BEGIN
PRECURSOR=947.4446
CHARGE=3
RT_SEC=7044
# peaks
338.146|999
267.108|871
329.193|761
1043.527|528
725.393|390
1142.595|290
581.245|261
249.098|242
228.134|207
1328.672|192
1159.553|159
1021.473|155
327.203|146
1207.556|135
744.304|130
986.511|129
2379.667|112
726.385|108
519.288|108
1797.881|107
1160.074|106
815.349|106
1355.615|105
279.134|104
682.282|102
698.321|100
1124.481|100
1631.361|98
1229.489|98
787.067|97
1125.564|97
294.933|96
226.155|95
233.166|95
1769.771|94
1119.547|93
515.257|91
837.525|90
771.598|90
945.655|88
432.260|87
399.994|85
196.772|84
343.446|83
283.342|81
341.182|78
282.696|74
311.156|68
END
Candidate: (+42.01)-SHAWGYAADNGPDKWVGNFPIADGPR
How sure: 90%
Modified residues: acetylation on the N-terminus; Chemical formula: C129H178N36O38; Calculated mass: 2839.3103 Da; Mass error: +0.6 ppm; Intensity explained: 60%; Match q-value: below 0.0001; Precursor neutral mass: 2839.312 Da; Residues whose order the peaks leave open: S1-H2, W4-G5, A8-K14, N18-F19, P20-I21, A22-D23, G24-R26
Assignments: 249.098: b2-H2O, 267.108: b2, 329.193: y3, 338.146: b3, 341.182: int(PDK), 515.257: y5, 581.245: b5, 725.393: y7, 744.304: b6, 815.349: b7, 986.511: y9, 1043.527: y10, 1125.564: y11-NH3, 1142.595: y11, 1328.672: y12

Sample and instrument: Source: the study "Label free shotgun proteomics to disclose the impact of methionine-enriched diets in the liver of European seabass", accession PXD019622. The origin of the sample is Dicentrarchus labrax. The proteins underwent trypsin digestion. Instrument = Q Exactive.